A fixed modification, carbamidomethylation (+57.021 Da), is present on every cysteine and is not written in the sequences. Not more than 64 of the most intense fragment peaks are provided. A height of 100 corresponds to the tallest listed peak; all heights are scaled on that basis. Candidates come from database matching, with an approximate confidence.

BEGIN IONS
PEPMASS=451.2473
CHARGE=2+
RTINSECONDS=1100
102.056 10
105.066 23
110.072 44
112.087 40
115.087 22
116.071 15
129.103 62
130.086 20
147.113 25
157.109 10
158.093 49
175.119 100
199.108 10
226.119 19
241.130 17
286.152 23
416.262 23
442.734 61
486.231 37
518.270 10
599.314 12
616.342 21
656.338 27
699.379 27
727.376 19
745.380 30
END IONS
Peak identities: y1 +R at 175.119, y3 +LQ at 416.262, y5 +EA at 616.342, y6 +E at 745.380, b2 +RE at 286.152, b4 +EA at 486.231, b5 +L at 599.314, b6 +Q at 727.376, y1-H2O at 157.109, y1-NH3 at 158.093, a6 at 699.379, parent-NH3^2 at 442.734, Imm-E at 102.056, Imm-R-NH3 at 112.087
Potential peptides:
1) REEALQR	good
2) EREAQLR	speculative
The evidence is split between these peptides.
Modified residues: none; Elemental formula: C36H64N14O13; Theoretical neutral mass: 900.4777 Da; Mass error: +2.6 ppm; Bond coverage: 5 of 6; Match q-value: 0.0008; Measured neutral mass: 900.480 Da; Order not fixed by the main ion series: E3-A4

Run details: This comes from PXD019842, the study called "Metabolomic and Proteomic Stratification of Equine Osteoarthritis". The sample under study is from Equus caballus. Digestion protease: trypsin. Spectra from Q Exactive.